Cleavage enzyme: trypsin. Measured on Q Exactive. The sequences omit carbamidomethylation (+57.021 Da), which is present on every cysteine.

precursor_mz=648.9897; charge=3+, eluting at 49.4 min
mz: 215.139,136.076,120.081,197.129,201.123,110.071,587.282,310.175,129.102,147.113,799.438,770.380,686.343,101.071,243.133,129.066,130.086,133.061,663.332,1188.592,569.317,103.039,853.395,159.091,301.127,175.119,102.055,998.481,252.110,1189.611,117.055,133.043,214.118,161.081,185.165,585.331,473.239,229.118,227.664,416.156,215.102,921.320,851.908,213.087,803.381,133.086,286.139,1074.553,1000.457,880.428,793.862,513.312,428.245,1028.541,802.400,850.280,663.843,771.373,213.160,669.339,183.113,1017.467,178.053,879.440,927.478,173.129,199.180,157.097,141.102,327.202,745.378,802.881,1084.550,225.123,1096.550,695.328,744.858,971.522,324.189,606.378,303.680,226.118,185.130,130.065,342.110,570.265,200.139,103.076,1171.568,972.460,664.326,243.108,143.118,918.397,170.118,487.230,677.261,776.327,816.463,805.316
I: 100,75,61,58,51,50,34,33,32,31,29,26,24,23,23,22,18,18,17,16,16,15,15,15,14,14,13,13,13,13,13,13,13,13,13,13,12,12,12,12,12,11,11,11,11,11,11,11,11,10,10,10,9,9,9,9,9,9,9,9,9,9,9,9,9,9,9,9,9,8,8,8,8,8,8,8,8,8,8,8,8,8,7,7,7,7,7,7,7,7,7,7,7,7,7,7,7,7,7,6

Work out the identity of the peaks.
101.071 is imm. Q | 102.055 is a1 | 110.071 is imm. H | 120.081 is imm. F | 129.102 is y1-H2O | 130.086 is y1-NH3 | 136.076 is imm. Y | 147.113 is y1 | 185.165 is internal-IV-CO | 213.160 is internal-IV | 214.118 is internal-VN | 215.102 is internal-VD | 215.139 is a2 | 225.123 is b2-H2O | 243.133 is b2 | 252.110 is internal-HN | 301.127 is internal-YH | 310.175 is y2 | 324.189 is b3-H2O | 327.202 is internal-LVN | 416.156 is internal-DYH | 473.239 is y3 | 570.265 is y4-NH3 | 587.282 is y4 | 663.332 is y10^2+ | 686.343 is y5 | 744.858 is y11^2+ | 793.862 is y12-NH3^2+ | 799.438 is y6 | 851.908 is y13^2+ | 853.395 is b7-H2O | 927.478 is y7 | 1000.457 is b8-H2O | 1074.553 is y8 | 1171.568 is y9-NH3 | 1188.592 is y9

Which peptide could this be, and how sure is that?
1. EIVDYHNFQLVNYYK: 99%

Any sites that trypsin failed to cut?
None present.

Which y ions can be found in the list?
y1, y2, y3, y4, y5, y6, y7, y8, y9, y10, y11 and y13.

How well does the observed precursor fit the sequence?
That is an error of +2.8 ppm, since the calculated m/z is 648.9879.